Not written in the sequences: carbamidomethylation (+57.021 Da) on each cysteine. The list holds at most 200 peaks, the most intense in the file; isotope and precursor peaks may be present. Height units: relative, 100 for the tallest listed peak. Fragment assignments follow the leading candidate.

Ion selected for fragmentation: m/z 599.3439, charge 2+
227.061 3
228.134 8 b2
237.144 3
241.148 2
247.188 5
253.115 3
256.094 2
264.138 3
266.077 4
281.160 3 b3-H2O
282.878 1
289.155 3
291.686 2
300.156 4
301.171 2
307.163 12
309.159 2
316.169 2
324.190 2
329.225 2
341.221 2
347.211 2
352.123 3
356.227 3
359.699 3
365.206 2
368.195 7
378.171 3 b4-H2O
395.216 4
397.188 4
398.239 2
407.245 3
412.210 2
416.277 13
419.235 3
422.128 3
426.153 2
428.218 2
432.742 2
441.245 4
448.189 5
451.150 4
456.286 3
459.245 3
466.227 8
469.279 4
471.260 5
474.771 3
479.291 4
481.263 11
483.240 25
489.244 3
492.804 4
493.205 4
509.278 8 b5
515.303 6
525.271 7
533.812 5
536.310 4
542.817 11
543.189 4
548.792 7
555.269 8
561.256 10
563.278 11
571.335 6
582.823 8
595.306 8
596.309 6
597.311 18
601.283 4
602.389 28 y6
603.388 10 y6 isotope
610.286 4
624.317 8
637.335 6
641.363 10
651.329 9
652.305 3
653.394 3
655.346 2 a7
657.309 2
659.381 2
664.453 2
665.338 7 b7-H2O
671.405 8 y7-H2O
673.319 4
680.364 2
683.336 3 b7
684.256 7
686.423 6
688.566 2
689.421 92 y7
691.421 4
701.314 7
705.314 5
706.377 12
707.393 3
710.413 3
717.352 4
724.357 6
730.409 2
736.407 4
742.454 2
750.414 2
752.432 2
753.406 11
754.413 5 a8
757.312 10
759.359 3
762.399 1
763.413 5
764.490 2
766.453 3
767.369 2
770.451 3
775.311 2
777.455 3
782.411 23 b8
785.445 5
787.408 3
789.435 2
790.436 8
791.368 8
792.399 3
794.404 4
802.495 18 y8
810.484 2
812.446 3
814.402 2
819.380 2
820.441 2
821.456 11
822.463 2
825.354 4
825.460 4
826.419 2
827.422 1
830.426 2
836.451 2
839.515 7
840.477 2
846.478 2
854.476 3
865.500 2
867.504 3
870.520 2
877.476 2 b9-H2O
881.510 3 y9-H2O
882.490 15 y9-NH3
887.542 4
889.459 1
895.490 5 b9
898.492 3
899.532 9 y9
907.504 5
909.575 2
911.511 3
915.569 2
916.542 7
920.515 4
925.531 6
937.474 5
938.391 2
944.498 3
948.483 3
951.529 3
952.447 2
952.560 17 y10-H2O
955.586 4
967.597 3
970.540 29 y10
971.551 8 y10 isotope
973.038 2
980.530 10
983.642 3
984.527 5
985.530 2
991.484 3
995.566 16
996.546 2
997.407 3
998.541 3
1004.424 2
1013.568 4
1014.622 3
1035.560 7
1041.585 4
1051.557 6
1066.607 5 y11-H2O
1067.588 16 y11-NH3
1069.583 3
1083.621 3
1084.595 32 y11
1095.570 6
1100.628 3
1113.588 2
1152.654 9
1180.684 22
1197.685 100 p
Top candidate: INAN[Ammonia-loss]LSSVIGVK (prob. 70%)
Measured neutral mass: 1196.673 Da

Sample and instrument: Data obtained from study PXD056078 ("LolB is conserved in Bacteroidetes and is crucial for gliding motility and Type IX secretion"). The analysed material came from Flavobacterium johnsoniae. Proteins were subjected to digestion with trypsin. Analysis was carried out on timsTOF Pro.